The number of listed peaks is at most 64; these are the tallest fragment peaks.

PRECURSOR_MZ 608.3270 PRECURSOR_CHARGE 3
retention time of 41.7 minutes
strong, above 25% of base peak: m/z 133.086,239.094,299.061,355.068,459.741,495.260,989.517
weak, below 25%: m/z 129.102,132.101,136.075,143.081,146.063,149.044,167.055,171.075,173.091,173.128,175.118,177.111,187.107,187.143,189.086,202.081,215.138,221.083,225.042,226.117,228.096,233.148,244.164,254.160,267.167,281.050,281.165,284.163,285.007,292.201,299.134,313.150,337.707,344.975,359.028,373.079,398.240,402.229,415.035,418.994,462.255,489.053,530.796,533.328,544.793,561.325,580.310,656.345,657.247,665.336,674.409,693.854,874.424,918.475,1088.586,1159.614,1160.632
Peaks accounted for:
* 132.101 = y(1)
* 233.148 = y(2)
* 254.160 = b(2)
* 462.255 = b(4)
* 561.325 = b(5)
* 281.165 = b(5)²⁺
* 674.409 = b(6)
* 337.707 = b(6)²⁺
* 402.229 = b(7)²⁺
* 918.475 = b(8)
* 459.741 = b(8)²⁺
* 989.517 = b(9)
* 495.260 = b(9)²⁺
* 1088.586 = b(10)
* 544.793 = b(10)²⁺
* 1159.614 = b(11)
* 580.310 = b(11)²⁺
* 215.138 = y(2)-H2O
* 187.107 = b(3)-H2O²⁺
* 693.854 = b(14)-H2O²⁺
* 533.328 = a(5)
Proposed sequence: RPHAVIEDAVATSGVSTL
Confidence: very strong
Other contenders: none close
Modified residues: none | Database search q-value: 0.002 | Protein match: mitogen-activated protein kinase kinase kinase (MAP3K5, A0A8C0M897) | Position in protein: 1201-1218 | Protein's organism: Canis lupus | Measured neutral mass: 1821.959 Da

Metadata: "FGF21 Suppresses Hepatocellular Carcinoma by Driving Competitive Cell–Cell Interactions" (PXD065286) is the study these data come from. Sample origin: Canis lupus familiaris. Sample conditions: strain: MDCK; material: cells; genotype: FLAG-tagged ASK1 stable expression with tetracycline-inducible Scrib shRNA; extract: biotin switch, anti-FLAG immunoprecipitation of ASK1, trypsin digest. The digestion used trypsin. The instrument used was Q Exactive.